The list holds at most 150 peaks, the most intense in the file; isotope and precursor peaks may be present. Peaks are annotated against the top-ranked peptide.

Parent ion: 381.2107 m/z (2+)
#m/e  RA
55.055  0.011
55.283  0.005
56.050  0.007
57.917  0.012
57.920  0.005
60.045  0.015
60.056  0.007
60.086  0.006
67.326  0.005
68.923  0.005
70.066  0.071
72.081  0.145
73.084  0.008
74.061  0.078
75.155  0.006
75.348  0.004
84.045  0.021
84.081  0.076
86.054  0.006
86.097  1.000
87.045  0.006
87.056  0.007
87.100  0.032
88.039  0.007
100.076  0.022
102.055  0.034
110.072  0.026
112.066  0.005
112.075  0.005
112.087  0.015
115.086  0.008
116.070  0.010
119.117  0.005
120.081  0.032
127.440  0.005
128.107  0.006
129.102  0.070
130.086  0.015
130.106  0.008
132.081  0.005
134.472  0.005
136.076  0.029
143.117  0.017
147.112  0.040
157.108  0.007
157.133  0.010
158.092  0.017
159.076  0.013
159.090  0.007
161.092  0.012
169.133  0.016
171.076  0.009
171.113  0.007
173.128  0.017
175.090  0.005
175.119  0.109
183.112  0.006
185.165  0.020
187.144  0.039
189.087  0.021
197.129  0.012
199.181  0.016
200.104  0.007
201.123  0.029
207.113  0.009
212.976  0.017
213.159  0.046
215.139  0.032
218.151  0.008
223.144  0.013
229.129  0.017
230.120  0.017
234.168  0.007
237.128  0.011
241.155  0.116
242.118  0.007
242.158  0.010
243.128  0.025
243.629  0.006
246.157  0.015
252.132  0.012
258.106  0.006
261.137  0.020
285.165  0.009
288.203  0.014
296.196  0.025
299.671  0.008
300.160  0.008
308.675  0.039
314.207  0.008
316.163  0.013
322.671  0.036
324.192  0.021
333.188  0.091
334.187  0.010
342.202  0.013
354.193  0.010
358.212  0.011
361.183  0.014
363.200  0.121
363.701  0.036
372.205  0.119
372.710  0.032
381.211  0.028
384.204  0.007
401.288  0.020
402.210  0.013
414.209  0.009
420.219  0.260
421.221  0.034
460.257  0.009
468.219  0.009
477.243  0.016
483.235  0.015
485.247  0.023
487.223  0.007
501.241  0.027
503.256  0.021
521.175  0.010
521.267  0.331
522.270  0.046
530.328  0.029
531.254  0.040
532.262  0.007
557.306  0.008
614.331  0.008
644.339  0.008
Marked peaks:
y1 175.12
y2 246.16
y3 333.19
y4 420.22
y5 521.27
y5++ 261.14
b2 241.16
b3 342.20
y1-H2O 157.11
y1-NH3 158.09
y2-NH3 229.13
y3-NH3 316.16
y4-H2O 402.21
y5-H2O 503.26
y5-H2O++ 252.13
b2-H2O 223.14
b3-H2O 324.19
a2 213.16
a3 314.21
p-H2O++ 372.21
p++ 381.21
S immonium 60.05
V immonium 72.08
T immonium 74.06
R-NH3 immonium 112.09
V immonium isotope 73.08
b2 isotope 242.16
y3 isotope 334.19
p-H2O++ isotope 372.71
y4 isotope 421.22
y5 isotope 522.27
Interpretation: (+42.01)-VVTSSAR 99%
Mods: acetylation on the N-terminus; Formula: C31H56N10O12; Error: -1.4 ppm; Organism: Bos taurus; Measured neutral mass: 760.407 Da
Further peaks fit a co-eluting peptide: RQESLELIR [z=3] - b2 285.17, y2 288.20, y3 401.29, b3 414.21, b4 501.24, y4 530.33

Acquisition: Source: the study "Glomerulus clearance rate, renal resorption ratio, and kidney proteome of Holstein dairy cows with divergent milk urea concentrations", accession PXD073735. Organism of origin: Bos taurus. Conditions of this sample: strain: German Holstein; material: kidney cortex and medulla; medium: total mixed ration, 15% crude protein. enzyme=trypsin. The mass spectrometer used for acquisition was Q Exactive HF.